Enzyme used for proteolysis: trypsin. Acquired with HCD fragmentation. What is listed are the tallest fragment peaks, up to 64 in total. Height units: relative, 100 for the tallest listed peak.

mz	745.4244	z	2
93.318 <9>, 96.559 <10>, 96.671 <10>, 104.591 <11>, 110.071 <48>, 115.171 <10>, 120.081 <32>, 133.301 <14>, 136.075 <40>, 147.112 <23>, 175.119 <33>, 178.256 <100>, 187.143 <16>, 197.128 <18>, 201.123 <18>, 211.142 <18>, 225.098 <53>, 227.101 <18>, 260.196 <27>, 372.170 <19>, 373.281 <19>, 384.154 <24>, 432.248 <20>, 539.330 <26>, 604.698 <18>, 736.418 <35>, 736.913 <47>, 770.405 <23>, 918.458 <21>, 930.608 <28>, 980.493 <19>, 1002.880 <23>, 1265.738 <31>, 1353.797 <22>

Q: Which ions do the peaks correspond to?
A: 147.11 -> y1 +K; 260.20 -> y2 +L; 373.28 -> y3 +L; 930.61 -> y8; 1265.74 -> y11 +FTS; 225.10 -> b2 +HS; 372.17 -> b3 +F; 736.42 -> parent-H2O++; 736.91 -> parent-NH3++; 201.12 -> internal-IS; 211.14 -> internal-PI; 110.07 -> H immonium; 120.08 -> F immonium

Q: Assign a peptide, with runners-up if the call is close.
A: HSFTSPIFISLLK [confident, 99%]

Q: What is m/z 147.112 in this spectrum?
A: m/z 147.112 represents y1, namely the last residue (K), charge 1+.

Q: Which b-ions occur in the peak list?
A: b2 and b3.